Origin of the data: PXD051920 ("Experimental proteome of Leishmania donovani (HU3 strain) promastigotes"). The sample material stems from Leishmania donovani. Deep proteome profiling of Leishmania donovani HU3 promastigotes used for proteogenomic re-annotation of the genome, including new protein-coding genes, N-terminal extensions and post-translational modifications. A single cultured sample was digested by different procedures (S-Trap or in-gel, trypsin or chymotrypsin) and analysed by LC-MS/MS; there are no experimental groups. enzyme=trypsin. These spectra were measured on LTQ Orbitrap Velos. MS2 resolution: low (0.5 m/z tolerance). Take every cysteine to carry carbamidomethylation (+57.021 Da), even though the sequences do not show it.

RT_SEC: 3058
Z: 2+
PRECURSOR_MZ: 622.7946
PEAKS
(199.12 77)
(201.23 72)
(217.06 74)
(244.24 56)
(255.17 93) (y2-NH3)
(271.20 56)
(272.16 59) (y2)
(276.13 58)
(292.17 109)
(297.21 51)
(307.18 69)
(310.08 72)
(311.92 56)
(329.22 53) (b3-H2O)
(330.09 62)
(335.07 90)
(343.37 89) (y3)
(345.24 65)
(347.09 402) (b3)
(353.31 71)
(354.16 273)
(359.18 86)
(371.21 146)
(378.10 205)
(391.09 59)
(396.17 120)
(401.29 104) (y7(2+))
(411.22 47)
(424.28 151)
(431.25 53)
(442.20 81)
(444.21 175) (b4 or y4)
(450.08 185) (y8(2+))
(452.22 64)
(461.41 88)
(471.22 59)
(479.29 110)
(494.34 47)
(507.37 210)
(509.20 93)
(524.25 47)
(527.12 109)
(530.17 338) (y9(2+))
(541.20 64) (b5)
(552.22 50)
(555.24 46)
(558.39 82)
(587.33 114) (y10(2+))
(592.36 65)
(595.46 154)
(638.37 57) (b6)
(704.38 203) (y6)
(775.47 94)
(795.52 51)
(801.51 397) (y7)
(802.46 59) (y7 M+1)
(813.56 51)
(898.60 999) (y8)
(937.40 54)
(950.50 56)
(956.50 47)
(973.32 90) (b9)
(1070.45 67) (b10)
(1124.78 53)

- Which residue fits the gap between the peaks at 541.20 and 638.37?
  A residue mass of 97.05, that of proline (P), matches the observed gap of 97.17.

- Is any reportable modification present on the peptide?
  No modifications to list.

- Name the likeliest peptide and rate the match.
  ADCPPPYTAPR (prob. 0.99)

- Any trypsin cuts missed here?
  No.